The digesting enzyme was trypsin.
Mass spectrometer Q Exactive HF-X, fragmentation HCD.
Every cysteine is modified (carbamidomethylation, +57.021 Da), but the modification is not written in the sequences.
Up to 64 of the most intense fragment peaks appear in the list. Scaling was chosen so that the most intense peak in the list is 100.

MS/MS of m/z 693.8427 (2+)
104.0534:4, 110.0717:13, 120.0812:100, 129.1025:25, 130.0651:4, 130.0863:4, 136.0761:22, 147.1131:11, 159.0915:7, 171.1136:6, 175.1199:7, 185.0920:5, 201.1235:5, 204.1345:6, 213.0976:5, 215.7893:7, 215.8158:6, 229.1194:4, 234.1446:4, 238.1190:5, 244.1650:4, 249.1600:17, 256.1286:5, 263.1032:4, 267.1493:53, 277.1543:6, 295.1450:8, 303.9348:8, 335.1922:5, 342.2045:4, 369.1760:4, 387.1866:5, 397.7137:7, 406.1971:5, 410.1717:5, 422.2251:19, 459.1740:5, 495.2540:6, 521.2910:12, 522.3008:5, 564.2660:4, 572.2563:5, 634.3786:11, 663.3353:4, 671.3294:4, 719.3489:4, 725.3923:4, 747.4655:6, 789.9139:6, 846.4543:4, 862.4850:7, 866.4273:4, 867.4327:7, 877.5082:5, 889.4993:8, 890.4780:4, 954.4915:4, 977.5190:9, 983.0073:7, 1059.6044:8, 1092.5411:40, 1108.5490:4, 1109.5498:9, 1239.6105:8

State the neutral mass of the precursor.
The neutral mass is 1385.671 Da, from (m/z − 1.00728) × 2.

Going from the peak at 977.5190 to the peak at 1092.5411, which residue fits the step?
The step is 115.0221; aspartate (D) has residue mass 115.0269 and matches it.

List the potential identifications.
1. FFDDDLLVSTSK | 99%

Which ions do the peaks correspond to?
Imm-F 120.0812 | a2 267.1493 | y10 1092.5411 | y1-H2O 129.1025 | y4 422.2251 | y5 521.2910 | y1 147.1131 | y6 634.3786 | y9 977.5190 | b2 295.1450 | y11 1239.6105 | y8 862.4850 | y7 747.4655 | b3 410.1717 | y3 335.1922 | internal DDDL 459.1740 | internal DL-CO 201.1235 | internal DL 229.1194 | internal FD 263.1032 | y2 234.1446 | y1-NH3 130.0863 | internal DLL 342.2045

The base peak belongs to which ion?
m/z 120.0812 = Imm-F; the immonium ion of phenylalanine.

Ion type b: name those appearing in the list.
b2 and b3.

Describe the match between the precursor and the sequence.
That is an error of -0.4 ppm, since the calculated m/z is 693.8430.

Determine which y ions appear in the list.
y1, y2, y3, y4, y5, y6, y7, y8, y9, y10 and y11.